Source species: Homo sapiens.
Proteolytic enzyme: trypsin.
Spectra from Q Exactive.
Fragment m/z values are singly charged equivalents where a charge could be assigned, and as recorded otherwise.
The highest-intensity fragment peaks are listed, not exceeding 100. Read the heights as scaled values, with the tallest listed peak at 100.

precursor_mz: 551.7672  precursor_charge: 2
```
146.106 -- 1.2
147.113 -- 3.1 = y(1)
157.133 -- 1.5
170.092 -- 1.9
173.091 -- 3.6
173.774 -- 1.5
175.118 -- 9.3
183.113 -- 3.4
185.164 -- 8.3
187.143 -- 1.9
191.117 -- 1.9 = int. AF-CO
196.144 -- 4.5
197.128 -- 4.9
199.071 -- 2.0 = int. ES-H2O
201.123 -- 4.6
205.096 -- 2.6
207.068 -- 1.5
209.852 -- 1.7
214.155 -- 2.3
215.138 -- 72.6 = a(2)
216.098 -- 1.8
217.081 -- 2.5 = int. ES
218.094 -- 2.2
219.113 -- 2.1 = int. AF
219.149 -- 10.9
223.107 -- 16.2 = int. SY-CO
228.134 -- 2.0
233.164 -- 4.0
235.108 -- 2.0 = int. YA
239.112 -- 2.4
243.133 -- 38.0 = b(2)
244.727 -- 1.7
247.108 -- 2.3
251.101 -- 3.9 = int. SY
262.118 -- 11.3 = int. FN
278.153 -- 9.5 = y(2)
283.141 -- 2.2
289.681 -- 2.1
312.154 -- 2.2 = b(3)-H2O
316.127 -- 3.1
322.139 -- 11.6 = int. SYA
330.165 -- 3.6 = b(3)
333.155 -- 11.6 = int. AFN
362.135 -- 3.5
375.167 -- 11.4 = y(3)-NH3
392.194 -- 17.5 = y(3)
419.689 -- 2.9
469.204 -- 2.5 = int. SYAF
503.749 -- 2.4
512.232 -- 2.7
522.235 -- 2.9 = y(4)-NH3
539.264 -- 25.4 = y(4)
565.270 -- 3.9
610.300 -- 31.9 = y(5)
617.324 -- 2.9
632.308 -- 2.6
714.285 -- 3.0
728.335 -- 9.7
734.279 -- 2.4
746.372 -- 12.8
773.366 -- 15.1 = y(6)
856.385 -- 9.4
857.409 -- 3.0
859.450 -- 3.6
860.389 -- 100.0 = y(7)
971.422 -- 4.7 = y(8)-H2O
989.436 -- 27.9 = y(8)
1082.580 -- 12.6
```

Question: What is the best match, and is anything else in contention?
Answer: LESYAFNMK 99%

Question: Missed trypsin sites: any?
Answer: None present.